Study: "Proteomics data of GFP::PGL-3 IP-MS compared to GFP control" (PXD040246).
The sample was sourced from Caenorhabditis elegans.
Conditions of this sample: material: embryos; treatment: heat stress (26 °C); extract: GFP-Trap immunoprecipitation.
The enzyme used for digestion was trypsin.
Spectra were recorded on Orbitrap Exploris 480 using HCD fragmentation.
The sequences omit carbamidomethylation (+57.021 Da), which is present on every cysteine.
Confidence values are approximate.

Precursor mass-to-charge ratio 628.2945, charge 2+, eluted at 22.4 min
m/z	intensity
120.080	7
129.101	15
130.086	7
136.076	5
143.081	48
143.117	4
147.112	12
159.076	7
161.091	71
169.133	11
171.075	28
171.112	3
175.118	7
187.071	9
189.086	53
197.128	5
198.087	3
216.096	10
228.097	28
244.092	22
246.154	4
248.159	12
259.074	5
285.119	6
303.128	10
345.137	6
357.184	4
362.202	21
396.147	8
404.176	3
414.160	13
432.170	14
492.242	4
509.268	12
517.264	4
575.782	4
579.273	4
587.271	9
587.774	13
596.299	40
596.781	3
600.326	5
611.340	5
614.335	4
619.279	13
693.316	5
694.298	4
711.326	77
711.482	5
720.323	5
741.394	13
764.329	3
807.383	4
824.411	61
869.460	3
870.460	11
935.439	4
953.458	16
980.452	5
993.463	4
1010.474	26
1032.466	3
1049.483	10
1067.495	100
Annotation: 147.112 -> y(1); 248.159 -> y(2); 362.202 -> y(3); 509.268 -> y(4); 596.299 -> y(5); 711.326 -> y(6); 824.411 -> y(7); 953.458 -> y(8); 1010.474 -> y(9); 1067.495 -> y(10); 189.086 -> b(2); 303.128 -> b(4); 432.170 -> b(5); 129.101 -> y(1)-H2O; 130.086 -> y(1)-NH3; 492.242 -> y(4)-NH3; 579.273 -> y(5)-NH3; 693.316 -> y(6)-H2O; 694.298 -> y(6)-NH3; 807.383 -> y(7)-NH3; 935.439 -> y(8)-H2O; 1049.483 -> y(10)-H2O; 171.075 -> b(2)-H2O; 228.097 -> b(3)-H2O; 285.119 -> b(4)-H2O; 414.160 -> b(5)-H2O; 161.091 -> a(2); 404.176 -> a(5); 619.279 -> parent-H2O++; 159.076 -> int. TG; 187.071 -> int. GE; 198.087 -> int. NT-H2O; 216.096 -> int. NT; 244.092 -> int. GGE; 345.137 -> int. TGGE; 120.080 -> imm F
Best match: STGGEIDSFNTK (99%)
PTMs: none | Mass error: +1.3 ppm | Explained intensity: 78% | Protein: Asparagine synthetase domain-containing protein (CELE_M18.3, Q21555) | Location: 168-179 | Measured neutral mass: 1254.574 Da | Order not fixed by the main ion series: S1-T2